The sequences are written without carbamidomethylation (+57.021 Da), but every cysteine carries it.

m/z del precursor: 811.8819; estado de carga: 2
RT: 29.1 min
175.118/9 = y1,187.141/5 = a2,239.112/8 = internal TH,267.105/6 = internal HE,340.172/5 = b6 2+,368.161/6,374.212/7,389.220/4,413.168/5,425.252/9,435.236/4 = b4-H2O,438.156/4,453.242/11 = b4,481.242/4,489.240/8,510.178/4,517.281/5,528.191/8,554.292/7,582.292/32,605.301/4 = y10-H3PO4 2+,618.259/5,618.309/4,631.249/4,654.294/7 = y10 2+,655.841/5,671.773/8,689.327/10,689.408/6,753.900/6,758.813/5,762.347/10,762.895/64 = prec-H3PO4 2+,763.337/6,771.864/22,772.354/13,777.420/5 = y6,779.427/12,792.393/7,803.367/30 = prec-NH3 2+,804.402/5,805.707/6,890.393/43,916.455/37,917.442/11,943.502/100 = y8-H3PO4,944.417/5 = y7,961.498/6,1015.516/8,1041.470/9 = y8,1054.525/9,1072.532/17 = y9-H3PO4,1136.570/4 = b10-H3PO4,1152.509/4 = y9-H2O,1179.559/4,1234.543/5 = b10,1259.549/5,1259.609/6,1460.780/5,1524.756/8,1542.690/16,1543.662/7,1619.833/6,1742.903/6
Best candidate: TLTHEPS(ph)FIQVDR (0.99)
Chemical formula: C68H108N19O25P | Mass error: -0.5 ppm | Matched intensity: 42% | Cleavages seen: 7 of 12 | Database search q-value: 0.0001 | Observed mass: 1621.749 Da | Order not fixed by the main ion series: T1-T3, F8-Q10, V11-D12

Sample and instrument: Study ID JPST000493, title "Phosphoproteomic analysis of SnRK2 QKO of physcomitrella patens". Conditions of this sample: organism: Physcomitrella patens. The protein sample was treated with trypsin for digestion. The data come from TripleTOF 5600.